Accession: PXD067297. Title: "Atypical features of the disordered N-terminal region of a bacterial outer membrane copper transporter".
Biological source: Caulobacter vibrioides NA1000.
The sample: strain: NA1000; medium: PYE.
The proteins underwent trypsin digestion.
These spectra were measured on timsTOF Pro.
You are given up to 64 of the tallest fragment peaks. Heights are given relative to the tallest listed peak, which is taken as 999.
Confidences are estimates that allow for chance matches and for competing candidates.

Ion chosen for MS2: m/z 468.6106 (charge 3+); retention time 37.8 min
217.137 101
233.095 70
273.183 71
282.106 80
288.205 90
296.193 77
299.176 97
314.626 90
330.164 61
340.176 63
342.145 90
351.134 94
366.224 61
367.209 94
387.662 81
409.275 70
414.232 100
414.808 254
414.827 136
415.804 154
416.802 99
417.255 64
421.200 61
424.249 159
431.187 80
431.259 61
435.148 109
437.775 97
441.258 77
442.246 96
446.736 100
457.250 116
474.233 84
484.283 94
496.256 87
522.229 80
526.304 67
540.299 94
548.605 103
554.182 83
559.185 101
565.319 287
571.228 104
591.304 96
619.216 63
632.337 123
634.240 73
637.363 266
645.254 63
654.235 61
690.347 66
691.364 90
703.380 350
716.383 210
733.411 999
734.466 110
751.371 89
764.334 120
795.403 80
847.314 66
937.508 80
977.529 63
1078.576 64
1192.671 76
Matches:
1) IVITMLPAGPHVR (70%)
Precursor neutral mass: 1402.810 Da
What each peak is: 367.209 (y7++) | 409.275 (b4-H2O) | 565.319 (y5) | 637.363 (y12-NH3++) | 716.383 (y7-NH3) | 733.411 (y7) | 977.529 (y9) | 1078.576 (y10)